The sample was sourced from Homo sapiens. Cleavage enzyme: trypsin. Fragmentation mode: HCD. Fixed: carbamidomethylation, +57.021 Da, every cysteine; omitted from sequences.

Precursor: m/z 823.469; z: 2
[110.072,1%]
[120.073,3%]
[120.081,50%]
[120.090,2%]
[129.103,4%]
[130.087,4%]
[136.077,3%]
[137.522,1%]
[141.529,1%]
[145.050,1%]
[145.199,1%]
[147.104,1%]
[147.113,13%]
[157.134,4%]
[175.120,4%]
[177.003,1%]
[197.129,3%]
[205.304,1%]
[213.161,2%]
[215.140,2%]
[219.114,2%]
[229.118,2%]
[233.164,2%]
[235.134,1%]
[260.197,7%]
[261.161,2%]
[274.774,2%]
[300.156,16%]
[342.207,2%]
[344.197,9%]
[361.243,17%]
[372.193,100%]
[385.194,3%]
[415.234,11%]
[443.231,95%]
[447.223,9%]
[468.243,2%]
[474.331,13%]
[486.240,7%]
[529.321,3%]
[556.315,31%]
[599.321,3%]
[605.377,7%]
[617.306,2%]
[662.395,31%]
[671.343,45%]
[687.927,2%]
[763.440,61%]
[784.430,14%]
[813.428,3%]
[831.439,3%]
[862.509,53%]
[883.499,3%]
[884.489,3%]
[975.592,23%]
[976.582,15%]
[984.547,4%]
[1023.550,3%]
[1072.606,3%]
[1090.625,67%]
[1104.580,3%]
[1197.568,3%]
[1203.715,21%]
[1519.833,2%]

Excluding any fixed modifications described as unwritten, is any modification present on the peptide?
Yes, the peptide carries cyclisation to pyroglutamate on the N-terminus.

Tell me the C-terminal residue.
That is lysine (K).

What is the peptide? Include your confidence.
1. [Gln->pyro-Glu]-QLFALDLVTGMLTIK (very strong)

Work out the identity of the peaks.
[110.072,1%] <unassigned>
[120.073,3%] <unassigned>
[120.081,50%] <immonium F>
[120.090,2%] <unassigned>
[129.103,4%] <y1-H2O>
[130.087,4%] <y1-NH3>
[136.077,3%] <unassigned>
[137.522,1%] <unassigned>
[141.529,1%] <unassigned>
[145.050,1%] <unassigned>
[145.199,1%] <unassigned>
[147.104,1%] <unassigned>
[147.113,13%] <y1>
[157.134,4%] <unassigned>
[175.120,4%] <unassigned>
[177.003,1%] <unassigned>
[197.129,3%] <a2>
[205.304,1%] <unassigned>
[213.161,2%] <internal LV>
[215.140,2%] <internal LT>
[219.114,2%] <internal FA>
[229.118,2%] <internal LD>
[233.164,2%] <internal LF-CO>
[235.134,1%] <unassigned>
[260.197,7%] <y2>
[261.161,2%] <internal LF>
[274.774,2%] <unassigned>
[300.156,16%] <internal ALD>
[342.207,2%] <internal LDL>
[344.197,9%] <a3>
[361.243,17%] <y3>
[372.193,100%] <b3>
[385.194,3%] <unassigned>
[415.234,11%] <a4>
[443.231,95%] <b4>
[447.223,9%] <internal FALD>
[468.243,2%] <unassigned>
[474.331,13%] <y4>
[486.240,7%] <unassigned>
[529.321,3%] <unassigned>
[556.315,31%] <b5>
[599.321,3%] <unassigned>
[605.377,7%] <y5>
[617.306,2%] <unassigned>
[662.395,31%] <y6>
[671.343,45%] <b6>
[687.927,2%] <unassigned>
[763.440,61%] <y7>
[784.430,14%] <b7>
[813.428,3%] <unassigned>
[831.439,3%] <unassigned>
[862.509,53%] <y8>
[883.499,3%] <b8>
[884.489,3%] <unassigned>
[975.592,23%] <y9>
[976.582,15%] <unassigned>
[984.547,4%] <b9>
[1023.550,3%] <b10-H2O>
[1072.606,3%] <y10-H2O>
[1090.625,67%] <y10>
[1104.580,3%] <unassigned>
[1197.568,3%] <unassigned>
[1203.715,21%] <y11>
[1519.833,2%] <unassigned>

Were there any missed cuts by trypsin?
No, none.

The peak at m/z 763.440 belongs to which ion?
The m/z 763.440 peak is y7, meaning the last 7 residues (TGMLTIK), charge 1+.